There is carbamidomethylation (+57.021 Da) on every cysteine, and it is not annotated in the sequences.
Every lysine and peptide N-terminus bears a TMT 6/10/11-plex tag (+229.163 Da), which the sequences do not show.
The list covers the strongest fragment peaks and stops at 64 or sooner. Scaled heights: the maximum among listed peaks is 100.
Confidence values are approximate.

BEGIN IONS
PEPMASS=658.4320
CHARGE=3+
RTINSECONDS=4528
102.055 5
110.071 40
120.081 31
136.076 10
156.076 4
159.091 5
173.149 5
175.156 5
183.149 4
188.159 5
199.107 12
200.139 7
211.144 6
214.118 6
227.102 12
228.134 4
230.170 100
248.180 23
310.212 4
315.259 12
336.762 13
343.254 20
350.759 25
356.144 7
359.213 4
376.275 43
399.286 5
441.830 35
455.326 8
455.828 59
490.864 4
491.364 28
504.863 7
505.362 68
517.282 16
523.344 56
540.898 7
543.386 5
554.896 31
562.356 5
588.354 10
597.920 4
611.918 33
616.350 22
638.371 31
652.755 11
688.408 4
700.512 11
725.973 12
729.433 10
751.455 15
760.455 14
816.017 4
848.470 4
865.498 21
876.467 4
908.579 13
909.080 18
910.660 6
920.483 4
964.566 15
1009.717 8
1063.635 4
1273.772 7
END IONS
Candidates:
1. LKPLVVNLDFK (prob. 99%)
Molecular formula: C86[13C]12H164N17[15N]3O21; Bond coverage: 10 of 10; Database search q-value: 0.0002; Species: Oreochromis niloticus; Measured neutral mass: 1972.274 Da; Stretches of unproven order: none
Ion assignments: 120.081 is Imm-F; 183.149 is PL-CO internal; 200.139 is NL-CO internal; 211.144 is PL internal; 214.118 is VN internal; 228.134 is NL internal; 230.170 is intact tag; 310.212 is PLV internal; 315.259 is a1; 343.254 is b1; 350.759 is b2++; 376.275 is y1; 399.286 is b3++; 455.828 is b4++; 505.362 is b5++; 523.344 is y2; 554.896 is b6++; 611.918 is b7++; 638.371 is y3; 652.755 is parent-NH3+++; 700.512 is b2; 725.973 is b9++; 751.455 is y4; 816.017 is y10++; 848.470 is y5-NH3; 865.498 is y5; 964.566 is y6; 1009.717 is b5; 1063.635 is y7; 1273.772 is y9
Further peaks fit a co-eluting peptide: ETGVLTPEEFVAAGDHLVHHCPTWK [z=5] - 517.282 is b3; 562.356 is y2; 616.350 is b4; 729.433 is b5; 760.455 is y4; 920.483 is y5

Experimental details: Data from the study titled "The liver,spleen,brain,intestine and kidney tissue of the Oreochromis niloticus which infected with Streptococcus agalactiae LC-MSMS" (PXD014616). The biological source of the sample is Oreochromis niloticus niloticus. The sample: fraction: 10. Cleaved with trypsin. The instrument was Q Exactive, and the fragmentation method was HCD.